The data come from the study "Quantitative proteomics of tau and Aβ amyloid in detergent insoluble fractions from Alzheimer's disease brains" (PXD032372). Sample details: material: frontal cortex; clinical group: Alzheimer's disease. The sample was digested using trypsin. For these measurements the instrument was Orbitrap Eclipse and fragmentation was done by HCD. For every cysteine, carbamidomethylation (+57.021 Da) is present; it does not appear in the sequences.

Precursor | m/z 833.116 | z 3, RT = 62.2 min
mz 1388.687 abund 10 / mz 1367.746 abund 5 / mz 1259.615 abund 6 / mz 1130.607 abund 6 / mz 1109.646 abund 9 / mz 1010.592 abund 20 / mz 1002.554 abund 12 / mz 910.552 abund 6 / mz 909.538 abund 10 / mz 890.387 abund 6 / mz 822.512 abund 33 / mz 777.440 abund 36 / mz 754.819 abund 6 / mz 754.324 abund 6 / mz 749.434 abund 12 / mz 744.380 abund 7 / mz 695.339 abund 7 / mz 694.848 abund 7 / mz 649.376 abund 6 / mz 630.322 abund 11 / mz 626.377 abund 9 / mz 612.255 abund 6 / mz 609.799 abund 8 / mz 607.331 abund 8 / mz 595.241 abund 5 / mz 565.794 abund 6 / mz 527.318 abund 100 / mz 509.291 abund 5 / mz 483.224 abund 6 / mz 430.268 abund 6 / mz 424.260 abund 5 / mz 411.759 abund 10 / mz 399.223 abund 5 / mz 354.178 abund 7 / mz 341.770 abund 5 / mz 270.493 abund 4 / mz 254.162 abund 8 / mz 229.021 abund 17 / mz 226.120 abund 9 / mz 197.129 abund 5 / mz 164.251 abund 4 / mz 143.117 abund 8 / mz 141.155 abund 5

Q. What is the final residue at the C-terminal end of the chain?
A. It is lysine (K).

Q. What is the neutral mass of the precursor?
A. 2496.326 Da. Working: subtract the proton mass 1.00728 from the m/z, then multiply by 3.

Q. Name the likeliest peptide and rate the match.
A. GLPRPQQPQQEEVTSPVVPPSVK (near certain, 99%)

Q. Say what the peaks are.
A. y5 (527.318), b7 (777.440), y8 (822.512), y10 (1010.592), b9 (1002.554), b11++ (630.322), y8++ (411.759), y9 (909.538), b12 (1388.687), y11 (1109.646), int(PQ) (226.120), y6 (626.377), int(PRPQQ) (607.331), a2 (143.117), int(PR) (254.162), b12++ (694.848), int(PQQ) (354.178), b13++ (744.380), y4 (430.268), b6 (649.376), b10 (1130.607), y13 (1367.746), b4 (424.260), int(PV) (197.129)

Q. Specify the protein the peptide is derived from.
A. Nuclear receptor-binding protein (NRBP1, Q9UHY1), residues 408 to 430.